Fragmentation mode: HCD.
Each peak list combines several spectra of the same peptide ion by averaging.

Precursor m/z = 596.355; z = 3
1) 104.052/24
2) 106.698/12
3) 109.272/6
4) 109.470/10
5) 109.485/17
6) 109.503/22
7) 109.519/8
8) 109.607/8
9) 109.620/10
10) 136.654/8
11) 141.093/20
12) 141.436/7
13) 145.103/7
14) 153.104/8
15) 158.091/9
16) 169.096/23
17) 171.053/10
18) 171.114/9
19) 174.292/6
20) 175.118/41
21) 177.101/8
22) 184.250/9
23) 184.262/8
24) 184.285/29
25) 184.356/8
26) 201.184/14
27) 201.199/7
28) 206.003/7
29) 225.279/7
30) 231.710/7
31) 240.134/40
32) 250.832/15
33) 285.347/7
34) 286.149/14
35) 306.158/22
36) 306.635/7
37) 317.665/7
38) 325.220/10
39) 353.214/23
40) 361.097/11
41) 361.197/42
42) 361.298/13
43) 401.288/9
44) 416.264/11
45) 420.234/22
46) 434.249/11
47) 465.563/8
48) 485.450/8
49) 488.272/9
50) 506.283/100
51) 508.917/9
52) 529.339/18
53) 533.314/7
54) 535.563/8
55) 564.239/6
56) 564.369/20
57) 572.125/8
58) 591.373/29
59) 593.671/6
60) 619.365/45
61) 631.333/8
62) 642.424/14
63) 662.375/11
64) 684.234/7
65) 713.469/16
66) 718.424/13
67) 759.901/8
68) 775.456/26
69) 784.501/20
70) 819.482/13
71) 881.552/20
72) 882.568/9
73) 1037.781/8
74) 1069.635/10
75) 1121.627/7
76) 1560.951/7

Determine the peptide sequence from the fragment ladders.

Given a precursor m/z of 596.355 and a charge of 3+, the neutral mass equals 1786.043 Da.

y fragments, read from the C-terminus, starting with one water and one proton (19.018):
y1 175.118: +156.100 = R
y3 416.264: +241.146 = a gap that could be L/I + Q
y4 529.339: +113.075 = L/I
y5 642.424: +113.085 = L/I
y6 713.469: +71.045 = A
y7 784.501: +71.032 = A
y8 881.552: +97.051 = P
Mass difference, last y ion to MH+: 905.50 = unidentified residues

b ions, from the N-terminus, starting at a proton (1.007):
b2 506.283: +505.276 = a gap that could be N + S, after taking off the terminal +304.21
b3 619.365: +113.082 = L/I
b4 718.424: +99.059 = V
b5 775.456: +57.032 = G

Across the two ladders, b 775.456 to the complement of y 881.552: 131.05 = M

Reading, N- to C-terminus: [505.276]LVGMPAALL[241.146]R (unresolved stretches are given as masses). L = Leu or Ile.

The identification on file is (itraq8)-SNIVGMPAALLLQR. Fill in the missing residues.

505.276 Da is (itraq8)-SN, whose residues add up to 505.280.
241.146 Da is LQ, whose residues add up to 241.143.
Peptide mass: 1786.044 Da (calculated).

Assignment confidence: 0.99
Peak annotations: 506.283 = b2, 619.365 = b3, 175.118 = y1, 240.134 = int. PAA, 591.373 = a3, 775.456 = b5, 104.052 = imm M, 353.214 = int. PAAL, 784.501 = y7, 881.552 = y8, 529.339 = y4, 713.469 = y6, 286.149 = y2-NH3, 642.424 = y5, 718.424 = b4, 416.264 = y3, 1069.635 = y10, 158.091 = y1-NH3, 488.272 = b2-H2O, 882.568 = y8 isotope